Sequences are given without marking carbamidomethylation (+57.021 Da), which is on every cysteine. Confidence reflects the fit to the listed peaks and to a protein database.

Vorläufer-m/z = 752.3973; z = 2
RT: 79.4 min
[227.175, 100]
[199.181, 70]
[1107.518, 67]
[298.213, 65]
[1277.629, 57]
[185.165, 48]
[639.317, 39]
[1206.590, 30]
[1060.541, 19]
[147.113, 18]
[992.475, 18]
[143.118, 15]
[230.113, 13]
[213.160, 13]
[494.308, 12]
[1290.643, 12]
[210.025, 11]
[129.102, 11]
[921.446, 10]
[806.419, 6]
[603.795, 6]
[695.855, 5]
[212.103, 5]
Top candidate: LLAVDADTDTDKVK - 0.99
Formula: C64H110N16O25; Calculated mass: 1502.7828 Da; Error: -1.8 ppm; Explained intensity: 77%; Bond coverage: 8 of 13; Protein's organism: Pseudomonas putida; Measured neutral mass: 1502.780 Da
Peak annotations: 147.11 y1+; 806.42 y7+; 921.45 y8+; 992.48 y9+; 1107.52 y10+; 1206.59 y11+; 603.80 y11++; 1277.63 y12+; 639.32 y12++; 695.86 y13++; 227.18 b2+; 298.21 b3+; 129.10 y1-H2O+; 199.18 a2+

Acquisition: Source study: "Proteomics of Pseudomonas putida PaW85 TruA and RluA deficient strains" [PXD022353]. The sample derives from Pseudomonas putida KT2440. Conditions of this sample: strain: PaW85 (KT2440 isogenic); material: whole cells; genotype: rluA deletion; medium: M9 glucose + casamino acids; time: mid-log phase. Proteins were subjected to digestion with trypsin. Instrument: LTQ Orbitrap XL.